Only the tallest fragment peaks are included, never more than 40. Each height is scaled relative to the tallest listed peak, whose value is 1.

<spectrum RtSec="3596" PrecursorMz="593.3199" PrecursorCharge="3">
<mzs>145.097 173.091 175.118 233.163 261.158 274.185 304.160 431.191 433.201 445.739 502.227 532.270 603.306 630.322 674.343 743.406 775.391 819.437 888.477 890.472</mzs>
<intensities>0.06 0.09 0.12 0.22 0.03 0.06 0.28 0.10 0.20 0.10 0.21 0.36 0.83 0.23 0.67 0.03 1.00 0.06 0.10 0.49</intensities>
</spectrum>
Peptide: FLKPGFEAITAAVEER [almost certain, 99%]
Modifications: none
Calculated monoisotopic mass: 1776.9410 Da
Share of listed intensity explained: 94%
Backbone bonds with an ion: 10 of 15
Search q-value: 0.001
Observed mass: 1776.938 Da
Order taken from the database: F1-L2, K3-E7
Annotation: int TA-CO 145.097, int TA 173.091, y1 175.118, a2 233.163, b2 261.158, y2 304.160, int PGFE 431.191, y3 433.201, b8++ 445.739, int PGFEA 502.227, y4 532.270, y5 603.306, y6 674.343, y7 775.391, b7 819.437, y8 888.477, b8 890.472

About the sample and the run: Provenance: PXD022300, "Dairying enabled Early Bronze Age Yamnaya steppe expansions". Recorded for this sample: organism: Homo sapiens; material: dental calculus (ancient). Protein digestion was performed with trypsin. Instrument of acquisition: Q Exactive HF.